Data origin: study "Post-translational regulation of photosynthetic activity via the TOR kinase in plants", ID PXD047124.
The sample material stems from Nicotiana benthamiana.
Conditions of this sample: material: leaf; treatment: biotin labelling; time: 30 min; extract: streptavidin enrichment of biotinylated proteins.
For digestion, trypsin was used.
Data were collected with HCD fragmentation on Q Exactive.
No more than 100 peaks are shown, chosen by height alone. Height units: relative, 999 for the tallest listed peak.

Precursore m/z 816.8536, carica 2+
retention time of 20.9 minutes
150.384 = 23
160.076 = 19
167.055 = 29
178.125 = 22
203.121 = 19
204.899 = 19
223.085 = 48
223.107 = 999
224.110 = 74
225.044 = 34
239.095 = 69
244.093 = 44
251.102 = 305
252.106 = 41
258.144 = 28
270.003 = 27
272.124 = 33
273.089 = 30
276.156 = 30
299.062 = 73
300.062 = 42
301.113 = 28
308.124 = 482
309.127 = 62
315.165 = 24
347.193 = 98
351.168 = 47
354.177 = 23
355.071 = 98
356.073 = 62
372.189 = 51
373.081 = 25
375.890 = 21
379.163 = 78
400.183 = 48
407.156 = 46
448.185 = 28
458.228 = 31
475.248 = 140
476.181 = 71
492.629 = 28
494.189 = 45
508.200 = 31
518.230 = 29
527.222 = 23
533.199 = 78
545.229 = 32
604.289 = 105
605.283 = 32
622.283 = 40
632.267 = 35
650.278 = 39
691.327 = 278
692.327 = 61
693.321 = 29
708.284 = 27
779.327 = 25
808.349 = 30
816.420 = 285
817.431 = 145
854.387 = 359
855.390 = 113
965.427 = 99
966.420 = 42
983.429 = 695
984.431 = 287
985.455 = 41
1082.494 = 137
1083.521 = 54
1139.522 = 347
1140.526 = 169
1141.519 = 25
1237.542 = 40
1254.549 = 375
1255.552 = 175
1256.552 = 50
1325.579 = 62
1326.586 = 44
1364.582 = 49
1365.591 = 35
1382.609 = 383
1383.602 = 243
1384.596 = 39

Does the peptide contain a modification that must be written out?
No, there is none to report.

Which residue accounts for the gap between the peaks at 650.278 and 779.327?
It works out to 129.049, which fits glutamate (E) (residue mass 129.043).

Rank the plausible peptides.
SYGADGVEYSEQAEK
Estimated confidence: 0.99

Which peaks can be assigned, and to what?
y2 276.156
y3 347.193
y4 475.248
y5 604.289
y6 691.327
y7 854.387
y8 983.429
y9 1082.494
y10 1139.522
y11 1254.549
y12 1325.579
y13 1382.609
b2 251.102
b3 308.124
b4 379.163
b5 494.189
b7 650.278
b8 779.327
y2-H2O 258.144
y4-NH3 458.228
y8-H2O 965.427
y13-H2O 1364.582
b5-H2O 476.181
b6-H2O 533.199
b7-H2O 632.267
a2 223.107
a4 351.168
a7 622.283
precursor-NH3++ 808.349
GAD internal 244.093
DGV internal 272.124
GADG internal 301.113
YGAD internal 407.156
YSEQ internal 508.200
a2 13C 224.110
b2 13C 252.106
b3 13C 309.127
y6 13C 692.327
y7 13C 855.390
y8 13C 984.431
y10 13C 1140.526
y11 13C 1255.552
y11 13C2 1256.552
y12 13C 1326.586
y13-H2O 13C 1365.591
y13 13C 1383.602
y13 13C2 1384.596

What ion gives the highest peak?
What appears at m/z 223.107 is a2, namely the first 2 residues (SY), charge 1+, minus CO.